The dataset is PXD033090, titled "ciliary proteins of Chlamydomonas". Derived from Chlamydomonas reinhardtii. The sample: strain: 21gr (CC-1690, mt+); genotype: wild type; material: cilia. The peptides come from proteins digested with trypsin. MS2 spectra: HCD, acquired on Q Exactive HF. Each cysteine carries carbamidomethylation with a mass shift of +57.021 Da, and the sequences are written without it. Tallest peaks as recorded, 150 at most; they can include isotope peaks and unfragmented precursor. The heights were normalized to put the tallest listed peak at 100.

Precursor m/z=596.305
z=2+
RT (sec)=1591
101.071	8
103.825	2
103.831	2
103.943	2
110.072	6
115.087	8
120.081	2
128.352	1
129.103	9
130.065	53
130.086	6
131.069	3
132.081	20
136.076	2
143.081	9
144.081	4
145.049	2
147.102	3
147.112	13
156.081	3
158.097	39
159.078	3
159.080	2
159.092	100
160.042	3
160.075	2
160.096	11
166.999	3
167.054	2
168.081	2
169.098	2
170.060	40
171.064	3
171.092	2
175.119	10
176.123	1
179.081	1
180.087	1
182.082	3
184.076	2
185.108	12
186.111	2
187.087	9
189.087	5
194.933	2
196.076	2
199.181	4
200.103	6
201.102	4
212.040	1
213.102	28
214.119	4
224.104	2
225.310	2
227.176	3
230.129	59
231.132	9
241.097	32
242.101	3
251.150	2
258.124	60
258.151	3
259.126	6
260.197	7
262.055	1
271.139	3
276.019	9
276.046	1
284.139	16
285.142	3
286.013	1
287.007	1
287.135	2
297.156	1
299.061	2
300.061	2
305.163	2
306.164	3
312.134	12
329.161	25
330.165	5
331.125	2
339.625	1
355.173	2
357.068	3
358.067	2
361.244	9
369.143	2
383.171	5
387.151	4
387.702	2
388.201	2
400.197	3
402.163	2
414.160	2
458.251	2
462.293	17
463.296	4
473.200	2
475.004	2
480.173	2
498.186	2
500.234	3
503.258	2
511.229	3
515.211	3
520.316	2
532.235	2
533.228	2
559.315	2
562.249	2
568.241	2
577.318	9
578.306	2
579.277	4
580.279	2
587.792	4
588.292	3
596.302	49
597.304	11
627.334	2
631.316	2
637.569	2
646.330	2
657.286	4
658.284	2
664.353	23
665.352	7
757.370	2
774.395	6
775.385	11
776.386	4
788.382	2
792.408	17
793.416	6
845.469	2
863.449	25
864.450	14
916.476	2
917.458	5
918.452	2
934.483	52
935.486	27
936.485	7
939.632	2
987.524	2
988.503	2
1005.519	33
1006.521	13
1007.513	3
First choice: WAAAQSDTTLK (secure, 99%)
Elemental formula: C52H82N14O18
Share of listed intensity explained: 59%
Backbone bonds with an ion: 10 of 10
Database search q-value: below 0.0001
Observed mass: 1190.595 Da
Peak identities:
101.071 Imm-Q
115.087 int AA-CO
129.103 y1-H2O
130.086 y1-NH3
143.081 int AA
147.112 y1
159.092 Imm-W
160.096 Imm-W M+1
200.103 int AQ
214.119 int AAA
230.129 a2
231.132 a2 M+1
258.124 b2
259.126 b2 M+1
260.197 y2
271.139 int AAQ
287.135 int AQS
329.161 b3
330.165 b3 M+1
331.125 int QSD
361.244 y3
387.702 y7-H2O^2+
388.201 y7-H2O^2+ M+1
400.197 b4
402.163 int AQSD
462.293 y4
463.296 y4 M+1
503.258 y10^2+
511.229 b5-NH3
577.318 y5
587.792 precursor-NH3^2+
588.292 precursor-NH3^2+ M+1
596.302 precursor^2+
664.353 y6
665.352 y6 M+1
774.395 y7-H2O
775.385 y7-NH3
776.386 y7-NH3 M+1
792.408 y7
793.416 y7 M+1
863.449 y8
864.450 y8 M+1
916.476 y9-H2O
917.458 y9-NH3
934.483 y9
935.486 y9 M+1
936.485 y9 M+2
988.503 y10-NH3
1005.519 y10
1006.521 y10 M+1